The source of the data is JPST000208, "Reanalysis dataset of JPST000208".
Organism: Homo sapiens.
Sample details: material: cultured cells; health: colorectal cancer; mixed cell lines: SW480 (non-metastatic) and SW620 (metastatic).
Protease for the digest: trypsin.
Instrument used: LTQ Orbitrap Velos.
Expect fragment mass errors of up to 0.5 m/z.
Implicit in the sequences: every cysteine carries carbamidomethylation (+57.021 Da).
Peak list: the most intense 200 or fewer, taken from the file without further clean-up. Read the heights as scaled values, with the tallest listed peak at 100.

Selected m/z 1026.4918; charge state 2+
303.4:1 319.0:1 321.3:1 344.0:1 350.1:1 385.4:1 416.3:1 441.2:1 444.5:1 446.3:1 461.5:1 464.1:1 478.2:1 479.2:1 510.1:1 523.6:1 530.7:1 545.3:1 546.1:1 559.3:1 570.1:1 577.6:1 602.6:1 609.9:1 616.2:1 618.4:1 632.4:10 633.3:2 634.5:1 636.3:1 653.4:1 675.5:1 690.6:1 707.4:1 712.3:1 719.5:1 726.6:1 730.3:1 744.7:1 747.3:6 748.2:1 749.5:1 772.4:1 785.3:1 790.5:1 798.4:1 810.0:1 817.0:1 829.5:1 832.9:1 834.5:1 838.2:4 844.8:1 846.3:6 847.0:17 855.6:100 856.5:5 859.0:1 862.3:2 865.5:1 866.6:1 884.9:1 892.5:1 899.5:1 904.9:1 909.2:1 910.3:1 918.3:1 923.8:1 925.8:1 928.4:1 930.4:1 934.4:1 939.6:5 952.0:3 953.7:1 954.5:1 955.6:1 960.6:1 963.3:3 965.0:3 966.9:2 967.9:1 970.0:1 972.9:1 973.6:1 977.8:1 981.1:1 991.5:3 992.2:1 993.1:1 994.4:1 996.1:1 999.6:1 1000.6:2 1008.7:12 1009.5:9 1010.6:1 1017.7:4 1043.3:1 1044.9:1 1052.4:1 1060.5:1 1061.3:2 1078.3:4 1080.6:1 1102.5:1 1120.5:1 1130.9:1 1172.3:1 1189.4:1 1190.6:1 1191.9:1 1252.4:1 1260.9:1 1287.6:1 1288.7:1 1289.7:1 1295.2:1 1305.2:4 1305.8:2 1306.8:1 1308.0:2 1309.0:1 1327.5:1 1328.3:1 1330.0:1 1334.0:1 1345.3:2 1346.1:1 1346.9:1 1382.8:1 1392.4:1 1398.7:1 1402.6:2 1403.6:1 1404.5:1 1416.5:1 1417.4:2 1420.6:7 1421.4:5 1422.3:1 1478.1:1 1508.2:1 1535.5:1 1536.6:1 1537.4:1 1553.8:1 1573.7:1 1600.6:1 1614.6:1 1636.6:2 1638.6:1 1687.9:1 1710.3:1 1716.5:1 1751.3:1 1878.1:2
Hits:
#1 KVDHRAPGAEEDDSELQR: 0.99
Mods: none | Elemental formula: C83H134N28O33 | Error: +1.1 ppm | From protein: Nuclear cap-binding protein subunit 3 (NCBP3, Q53F19) | Protein positions: 562-579 | Taxon: Homo sapiens | Order not fixed by the main ion series: K1-D3, H4-E10, S14-Q17
Annotated peaks:
632.4	y5
633.3	y5 13C
747.3	y6
748.2	y6 13C
846.3	y15-18^2+
855.6	y15^2+
862.3	y7
939.6	b17^2+
991.5	y8
1017.7	prec-18^2+
1061.3	b10
1305.8	b12
1306.8	b12 13C
1402.6	b13-18
1420.6	b13
1421.4	b13 13C